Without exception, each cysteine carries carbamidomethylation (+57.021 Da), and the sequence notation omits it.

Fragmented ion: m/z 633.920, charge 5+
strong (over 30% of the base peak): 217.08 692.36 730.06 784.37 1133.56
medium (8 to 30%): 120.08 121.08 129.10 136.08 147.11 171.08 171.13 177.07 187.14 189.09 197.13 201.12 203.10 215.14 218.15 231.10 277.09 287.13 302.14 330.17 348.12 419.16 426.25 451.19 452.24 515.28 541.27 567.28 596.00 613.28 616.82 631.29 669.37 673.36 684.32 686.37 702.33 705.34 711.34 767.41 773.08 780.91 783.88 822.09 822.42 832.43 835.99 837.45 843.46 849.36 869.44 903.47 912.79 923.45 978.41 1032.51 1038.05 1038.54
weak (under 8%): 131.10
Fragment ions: [(129.10, "y1-H2O+"), (136.08, "Imm-Y"), (147.11, "y1+"), (187.14, "int(IT-CO)"), (189.09, "a2+"), (197.13, "int(IT-H2O)"), (201.12, "y2-NH3+"), (203.10, "int(TE-CO)"), (215.14, "int(IT)"), (217.08, "b2+"), (218.15, "y2+"), (231.10, "int(TE)"), (277.09, "int(M[Oxidation]E)"), (302.14, "int(TEA)"), (330.17, "b3+"), (348.12, "int(AM[Oxidation]E)"), (419.16, "int(EAAM[Oxidation])"), (426.25, "y4+"), (452.24, "y8++"), (541.27, "y5+"), (567.28, "y10++"), (613.28, "b6-H2O+"), (616.82, "y11++"), (631.29, "b6+"), (669.37, "y6+"), (673.36, "y12++"), (684.32, "b7-H2O+"), (692.36, "y19+++"), (702.33, "b7+"), (730.06, "y20+++"), (773.08, "y21+++"), (780.91, "y14++"), (822.09, "y22+++"), (822.42, "y22+++ iso1"), (832.43, "y7+"), (837.45, "y15++"), (849.36, "b8+"), (869.44, "y24+++"), (903.47, "y8+"), (978.41, "b9+"), (1032.51, "y9+"), (1038.05, "y19++"), (1038.54, "y19++ iso1"), (1133.56, "y10+")]
Peptide: TDITEAAM[Oxidation]ELGSEKLSQLVTEAYKDAHAK
Certainty: secure, 99%
Share of listed intensity explained: 76%; Observed mass: 3164.564 Da; Order taken from the database: T1-D2, T4-E5, G11-K14, S16-Q17, A26-H27

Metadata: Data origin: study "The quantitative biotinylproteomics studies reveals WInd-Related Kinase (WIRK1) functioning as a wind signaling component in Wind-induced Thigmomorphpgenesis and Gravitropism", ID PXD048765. Material from Arabidopsis thaliana was analysed. The sample: material: aerial parts; treatment: wind 4 m/s for 5 min; genotype: MKK2-TurboID transgenic. Spectra were acquired on Orbitrap Fusion Lumos.